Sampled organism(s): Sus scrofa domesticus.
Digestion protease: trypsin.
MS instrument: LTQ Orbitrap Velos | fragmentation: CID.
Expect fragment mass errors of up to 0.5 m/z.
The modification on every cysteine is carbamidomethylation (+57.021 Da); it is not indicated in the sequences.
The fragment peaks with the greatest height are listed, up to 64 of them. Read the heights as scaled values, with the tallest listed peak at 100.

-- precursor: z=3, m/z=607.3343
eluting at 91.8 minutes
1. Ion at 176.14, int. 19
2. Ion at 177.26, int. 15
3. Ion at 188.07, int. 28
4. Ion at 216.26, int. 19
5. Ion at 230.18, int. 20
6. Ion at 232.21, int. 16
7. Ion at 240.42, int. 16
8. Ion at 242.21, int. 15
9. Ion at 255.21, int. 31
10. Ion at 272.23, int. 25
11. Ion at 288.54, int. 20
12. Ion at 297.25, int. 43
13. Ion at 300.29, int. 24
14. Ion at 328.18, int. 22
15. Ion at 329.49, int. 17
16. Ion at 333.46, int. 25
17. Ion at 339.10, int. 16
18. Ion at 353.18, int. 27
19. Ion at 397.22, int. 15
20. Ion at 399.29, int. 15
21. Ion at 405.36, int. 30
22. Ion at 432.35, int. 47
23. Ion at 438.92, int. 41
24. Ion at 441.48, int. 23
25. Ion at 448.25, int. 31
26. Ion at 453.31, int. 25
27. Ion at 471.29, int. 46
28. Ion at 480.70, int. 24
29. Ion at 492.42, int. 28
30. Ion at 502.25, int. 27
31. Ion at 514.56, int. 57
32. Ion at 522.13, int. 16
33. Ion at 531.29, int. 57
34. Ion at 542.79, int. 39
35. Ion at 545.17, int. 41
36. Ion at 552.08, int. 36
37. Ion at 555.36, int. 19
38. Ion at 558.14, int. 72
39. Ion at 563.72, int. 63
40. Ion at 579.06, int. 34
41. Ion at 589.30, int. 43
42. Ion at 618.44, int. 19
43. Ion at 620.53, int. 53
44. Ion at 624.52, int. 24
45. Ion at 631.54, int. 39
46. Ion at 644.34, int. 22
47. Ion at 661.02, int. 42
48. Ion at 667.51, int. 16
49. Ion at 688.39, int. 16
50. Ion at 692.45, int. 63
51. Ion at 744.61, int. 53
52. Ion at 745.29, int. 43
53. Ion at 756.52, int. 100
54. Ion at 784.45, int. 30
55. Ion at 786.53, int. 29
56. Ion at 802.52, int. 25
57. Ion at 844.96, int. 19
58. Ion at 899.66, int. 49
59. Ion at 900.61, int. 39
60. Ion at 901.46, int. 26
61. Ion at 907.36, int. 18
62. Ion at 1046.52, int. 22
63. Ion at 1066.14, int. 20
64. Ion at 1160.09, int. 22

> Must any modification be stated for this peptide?
No modifications to list.

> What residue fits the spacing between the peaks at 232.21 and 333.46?
The separation is 101.25, consistent with threonine (T) at residue mass 101.05.

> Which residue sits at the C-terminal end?
R (arginine).

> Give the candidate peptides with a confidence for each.
WIFQINPFLTQVTGR, firm

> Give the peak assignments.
{"232.21": "y2", "333.46": "y3", "432.35": "y4", "300.29": "b2", "688.39": "b5", "802.52": "b6", "899.66": "b7", "1046.52": "b8", "744.61": "b12^2+", "644.34": "y6-NH3", "784.45": "b6-H2O", "441.48": "b7-H2O^2+", "272.23": "a2"}

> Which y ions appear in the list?
y2, y3 and y4.

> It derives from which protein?
F-actin-capping protein subunit alpha (CAPZA3, A0A8D0M9B4), residues 173 to 187.

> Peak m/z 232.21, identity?
It is y2 at m/z 232.21: the last 2 residues (GR), charge 1+.

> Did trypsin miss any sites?
It has none.